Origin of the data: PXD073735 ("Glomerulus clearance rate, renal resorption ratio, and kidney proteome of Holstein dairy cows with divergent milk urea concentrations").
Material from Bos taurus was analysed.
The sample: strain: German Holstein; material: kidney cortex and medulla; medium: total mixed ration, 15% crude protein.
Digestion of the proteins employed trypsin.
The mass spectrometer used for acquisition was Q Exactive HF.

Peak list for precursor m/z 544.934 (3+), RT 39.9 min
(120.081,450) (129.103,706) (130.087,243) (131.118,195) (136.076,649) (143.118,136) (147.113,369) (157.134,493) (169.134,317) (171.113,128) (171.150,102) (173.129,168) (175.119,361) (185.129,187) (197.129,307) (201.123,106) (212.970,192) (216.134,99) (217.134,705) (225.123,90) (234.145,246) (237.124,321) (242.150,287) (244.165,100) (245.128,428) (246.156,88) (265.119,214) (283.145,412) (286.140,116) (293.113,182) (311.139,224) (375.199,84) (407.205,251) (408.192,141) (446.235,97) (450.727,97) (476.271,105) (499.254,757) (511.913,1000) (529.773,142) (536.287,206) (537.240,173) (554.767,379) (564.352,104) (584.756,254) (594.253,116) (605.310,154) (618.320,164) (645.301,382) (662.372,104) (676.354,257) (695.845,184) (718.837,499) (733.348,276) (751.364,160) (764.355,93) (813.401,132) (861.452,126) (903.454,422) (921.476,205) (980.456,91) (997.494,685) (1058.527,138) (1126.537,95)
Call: VPFYEPSHAEELSK
Estimated confidence: 0.99
Mods: none
Calculated monoisotopic mass: 1631.7831 Da
Matched intensity: 67%
Bonds covered: 12 of 13
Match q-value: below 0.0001
Protein's organism: Bos taurus
Order taken from the database: E11-L12
What each peak is:
- 120.081: immonium F
- 129.103: y1-H2O
- 130.087: y1-NH3
- 136.076: immonium Y
- 147.113: y1
- 169.134: a2
- 173.129: int LS-CO
- 197.129: b2
- 201.123: int LS
- 216.134: y2-H2O
- 217.134: int PF-CO
- 234.145: y2
- 245.128: int PF
- 265.119: int YE-CO
- 283.145: int FY-CO
- 293.113: int YE
- 311.139: int FY
- 407.205: y7^2
- 408.192: int PFY
- 450.727: y8^2
- 476.271: y4
- 499.254: y9^2
- 511.913: y13^3
- 554.767: y10-H2O^2
- 605.310: y5
- 645.301: y11^2
- 676.354: y6
- 718.837: y12^2
- 733.348: b6
- 813.401: y7
- 980.456: y9-NH3
- 997.494: y9
- 1126.537: y10